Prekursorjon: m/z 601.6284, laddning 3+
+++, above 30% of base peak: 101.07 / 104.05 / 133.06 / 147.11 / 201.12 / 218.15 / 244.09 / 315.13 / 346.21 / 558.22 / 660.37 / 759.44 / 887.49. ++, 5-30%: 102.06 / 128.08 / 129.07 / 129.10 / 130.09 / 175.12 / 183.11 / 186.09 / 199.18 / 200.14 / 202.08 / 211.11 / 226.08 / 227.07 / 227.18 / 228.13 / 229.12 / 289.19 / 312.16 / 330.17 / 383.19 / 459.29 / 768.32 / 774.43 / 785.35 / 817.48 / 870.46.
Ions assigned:
147.11  y(1)
218.15  y(2)
289.19  y(3)
346.21  y(4)
459.29  y(5)
660.37  y(7)
759.44  y(8)
887.49  y(9)
244.09  b(2)
315.13  b(3)
558.22  b(5)
785.35  b(7)
129.10  y(1)-H2O
130.09  y(1)-NH3
200.14  y(2)-H2O
201.12  y(2)-NH3
870.46  y(9)-NH3
226.08  b(2)-H2O
227.07  b(2)-NH3
768.32  b(7)-NH3
129.07  internal-GA
186.09  internal-AN
202.08  internal-SN
228.13  internal-LN
101.07  Imm-Q
102.06  Imm-E
104.05  Imm-M
Top candidate: DQANELNMQVSNLGAAK
Reliability: high
Calculated mass: 1801.8629 Da | Error: +0.3 ppm | Intensity explained: 78% | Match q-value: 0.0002

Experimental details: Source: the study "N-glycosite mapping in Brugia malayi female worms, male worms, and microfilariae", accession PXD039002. The sample is from Brugia malayi. Experimental condition: material: whole worms; time: adult male; treatment: PNGase F deglycosylation in 18O water; extract: total tryptic peptides (no enrichment). Proteins were digested with trypsin. The instrument in this experiment was Q Exactive.